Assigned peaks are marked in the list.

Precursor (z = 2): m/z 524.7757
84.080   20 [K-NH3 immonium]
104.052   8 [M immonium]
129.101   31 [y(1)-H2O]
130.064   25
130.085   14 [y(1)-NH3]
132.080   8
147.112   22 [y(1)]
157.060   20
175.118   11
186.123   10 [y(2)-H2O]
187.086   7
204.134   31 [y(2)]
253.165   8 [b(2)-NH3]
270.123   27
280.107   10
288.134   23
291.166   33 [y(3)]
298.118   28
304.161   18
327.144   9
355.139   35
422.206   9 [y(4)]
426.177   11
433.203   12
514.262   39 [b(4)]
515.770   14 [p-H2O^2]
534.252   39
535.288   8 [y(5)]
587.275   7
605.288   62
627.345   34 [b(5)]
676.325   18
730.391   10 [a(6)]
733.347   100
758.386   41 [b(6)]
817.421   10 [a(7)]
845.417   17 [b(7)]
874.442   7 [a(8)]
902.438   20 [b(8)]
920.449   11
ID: LREDIMSGK
Confidence in the match: confident
Other candidates: none in contention
Modifications: none | Chemical formula: C43H77N13O15S | Error: -1.4 ppm | Bonds covered: 5 of 8 | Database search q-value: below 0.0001 | Precursor neutral mass: 1047.537 Da | Residues whose order the peaks leave open: L1-D4

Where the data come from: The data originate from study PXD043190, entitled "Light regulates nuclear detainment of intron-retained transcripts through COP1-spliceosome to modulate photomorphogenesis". Material from Arabidopsis thaliana was analysed. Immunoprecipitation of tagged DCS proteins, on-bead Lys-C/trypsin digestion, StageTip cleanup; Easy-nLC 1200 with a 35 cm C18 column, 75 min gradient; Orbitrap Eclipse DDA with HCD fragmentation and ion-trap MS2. Recorded for this sample: genotype: DCS1 overexpression (YFP tag); treatment: immunoprecipitation bait DCS1 (YFP tag). The digestion used trypsin. Acquired with HCD fragmentation.